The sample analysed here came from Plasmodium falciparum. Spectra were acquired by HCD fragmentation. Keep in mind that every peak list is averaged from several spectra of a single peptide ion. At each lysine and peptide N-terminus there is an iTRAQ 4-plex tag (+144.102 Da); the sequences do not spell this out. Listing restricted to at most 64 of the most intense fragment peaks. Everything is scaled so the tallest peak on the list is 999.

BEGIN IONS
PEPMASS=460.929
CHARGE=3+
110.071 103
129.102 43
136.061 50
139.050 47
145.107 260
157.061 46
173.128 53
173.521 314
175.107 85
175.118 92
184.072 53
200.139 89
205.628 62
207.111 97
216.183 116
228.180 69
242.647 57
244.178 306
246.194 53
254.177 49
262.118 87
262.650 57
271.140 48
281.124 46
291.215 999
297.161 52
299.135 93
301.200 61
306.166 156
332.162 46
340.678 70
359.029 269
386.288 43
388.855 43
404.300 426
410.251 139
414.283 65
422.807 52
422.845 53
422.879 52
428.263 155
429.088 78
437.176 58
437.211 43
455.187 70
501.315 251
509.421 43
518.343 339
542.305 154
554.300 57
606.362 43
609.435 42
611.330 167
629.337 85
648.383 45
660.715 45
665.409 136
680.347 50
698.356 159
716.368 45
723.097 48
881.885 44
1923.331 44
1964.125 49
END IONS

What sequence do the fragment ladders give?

The precursor appears at m/z 460.929 with charge 3+; its neutral mass is 1379.765 Da.

y ladder (C-terminus first), start = water + proton (19.018):
y1 291.215: +272.197 = K(+144.10)
y2 404.300: +113.085 = L/I
y3 518.343: +114.043 = N
y4 665.409: +147.066 = F
Interval from the last y ion to the full peptide (MH+): 715.36 = a gap that this step does not resolve

b-ion series, N-terminus onward, starting at 1.007 (a proton):
b1 244.178: +243.171 = V with the terminal +144.10
b3 428.263: +184.085 = tentatively P + S, order unknown
b4 542.305: +114.042 = N
b5 629.337: +87.032 = S
b6 716.368: +87.031 = S

Combined: V[gap 184.085]NSSFNLK. These steps give only the mass of each gap. I and L are not distinguished.

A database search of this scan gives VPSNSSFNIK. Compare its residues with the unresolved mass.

PS accounts for the 184.085 gap (calc. 184.085).
The whole peptide comes to 1379.765 Da, against 1379.765 measured.

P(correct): 0.99
Fragment assignments: 291.215 is y1 | 404.300 is y2 | 518.343 is y3 | 244.178 is b1 | 145.107 is intact tag | 501.315 is y3-NH3 | 611.330 is b5-H2O | 698.356 is b6-H2O | 428.263 is b3 | 542.305 is b4 | 410.251 is b3-H2O | 665.409 is y4 | 216.183 is a1 | 299.135 is int. PSN | 262.118 is int. FN | 629.337 is b5 | 281.124 is int. PSN-H2O | 648.383 is y4-NH3 | 716.368 is b6 | 386.288 is y2-H2O